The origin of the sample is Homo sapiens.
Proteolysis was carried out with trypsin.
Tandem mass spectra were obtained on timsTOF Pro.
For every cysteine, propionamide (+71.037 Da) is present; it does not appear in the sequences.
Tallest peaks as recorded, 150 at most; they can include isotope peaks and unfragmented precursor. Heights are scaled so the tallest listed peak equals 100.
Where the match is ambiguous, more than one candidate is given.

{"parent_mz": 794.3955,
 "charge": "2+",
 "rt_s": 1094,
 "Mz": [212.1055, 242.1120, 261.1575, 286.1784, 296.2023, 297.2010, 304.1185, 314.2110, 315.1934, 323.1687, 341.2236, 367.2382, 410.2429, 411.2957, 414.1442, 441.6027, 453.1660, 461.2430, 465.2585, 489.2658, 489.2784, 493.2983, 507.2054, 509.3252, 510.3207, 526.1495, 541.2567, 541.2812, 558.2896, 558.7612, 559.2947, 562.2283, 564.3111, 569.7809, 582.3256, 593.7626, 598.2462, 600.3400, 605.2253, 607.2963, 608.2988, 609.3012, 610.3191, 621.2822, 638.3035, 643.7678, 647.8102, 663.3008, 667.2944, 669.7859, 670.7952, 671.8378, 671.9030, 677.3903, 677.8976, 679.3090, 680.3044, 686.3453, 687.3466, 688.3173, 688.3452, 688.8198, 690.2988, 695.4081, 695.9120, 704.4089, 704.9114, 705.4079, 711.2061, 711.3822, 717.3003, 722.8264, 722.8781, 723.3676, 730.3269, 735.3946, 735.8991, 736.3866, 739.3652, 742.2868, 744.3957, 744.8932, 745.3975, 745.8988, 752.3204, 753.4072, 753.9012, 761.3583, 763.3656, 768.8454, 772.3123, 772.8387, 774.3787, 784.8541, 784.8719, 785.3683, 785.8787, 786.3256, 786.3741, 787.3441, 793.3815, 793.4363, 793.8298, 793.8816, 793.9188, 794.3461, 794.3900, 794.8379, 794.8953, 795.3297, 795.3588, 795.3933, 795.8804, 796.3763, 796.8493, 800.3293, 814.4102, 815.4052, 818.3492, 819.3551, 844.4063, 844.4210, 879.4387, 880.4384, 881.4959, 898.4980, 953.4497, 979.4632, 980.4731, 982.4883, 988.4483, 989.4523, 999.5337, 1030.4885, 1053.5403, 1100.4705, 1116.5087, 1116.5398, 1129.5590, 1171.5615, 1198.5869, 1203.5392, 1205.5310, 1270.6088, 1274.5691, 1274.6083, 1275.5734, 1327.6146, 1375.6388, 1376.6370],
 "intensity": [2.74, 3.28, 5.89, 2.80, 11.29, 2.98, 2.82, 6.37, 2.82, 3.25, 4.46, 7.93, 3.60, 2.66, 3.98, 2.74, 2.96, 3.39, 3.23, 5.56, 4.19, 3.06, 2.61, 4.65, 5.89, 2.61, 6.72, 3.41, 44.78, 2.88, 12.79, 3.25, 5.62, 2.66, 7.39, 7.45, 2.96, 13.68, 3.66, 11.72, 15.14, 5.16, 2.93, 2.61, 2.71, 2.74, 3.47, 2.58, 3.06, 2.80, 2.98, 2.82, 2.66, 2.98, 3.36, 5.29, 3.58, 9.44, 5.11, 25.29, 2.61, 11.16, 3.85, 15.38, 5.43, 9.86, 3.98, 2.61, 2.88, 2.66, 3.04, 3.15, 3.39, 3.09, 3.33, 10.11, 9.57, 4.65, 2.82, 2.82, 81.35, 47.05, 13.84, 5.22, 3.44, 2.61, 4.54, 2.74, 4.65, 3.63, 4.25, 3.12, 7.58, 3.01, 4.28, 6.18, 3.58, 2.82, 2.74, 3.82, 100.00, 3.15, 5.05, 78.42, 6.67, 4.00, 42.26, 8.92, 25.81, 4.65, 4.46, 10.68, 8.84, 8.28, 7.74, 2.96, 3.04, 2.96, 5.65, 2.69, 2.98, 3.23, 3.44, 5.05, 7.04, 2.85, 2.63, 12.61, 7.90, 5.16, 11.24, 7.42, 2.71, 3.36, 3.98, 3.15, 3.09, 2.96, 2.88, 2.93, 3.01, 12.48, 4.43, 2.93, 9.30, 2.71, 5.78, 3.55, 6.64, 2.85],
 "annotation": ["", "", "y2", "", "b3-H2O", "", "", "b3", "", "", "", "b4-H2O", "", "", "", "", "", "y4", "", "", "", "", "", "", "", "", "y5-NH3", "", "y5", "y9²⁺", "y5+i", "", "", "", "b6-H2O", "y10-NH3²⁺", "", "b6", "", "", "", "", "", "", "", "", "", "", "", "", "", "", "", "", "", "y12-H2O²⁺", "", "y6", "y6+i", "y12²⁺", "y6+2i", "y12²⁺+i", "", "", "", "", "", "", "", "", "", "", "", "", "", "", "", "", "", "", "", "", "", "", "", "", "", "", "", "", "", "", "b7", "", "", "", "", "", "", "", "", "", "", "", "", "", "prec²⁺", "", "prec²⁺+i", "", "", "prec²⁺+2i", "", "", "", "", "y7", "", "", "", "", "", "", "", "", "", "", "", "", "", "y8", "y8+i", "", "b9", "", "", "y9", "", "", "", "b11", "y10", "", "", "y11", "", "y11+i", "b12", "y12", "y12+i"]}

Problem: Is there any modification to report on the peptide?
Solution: No reportable modification.

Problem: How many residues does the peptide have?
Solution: It has 14 residues.

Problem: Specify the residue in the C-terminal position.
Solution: K, lysine.

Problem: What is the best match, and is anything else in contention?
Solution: LVTASQCQQPAENK
Confidence: very high

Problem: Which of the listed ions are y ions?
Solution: y2, y4, y5, y6, y7, y8, y9, y10, y11 and y12.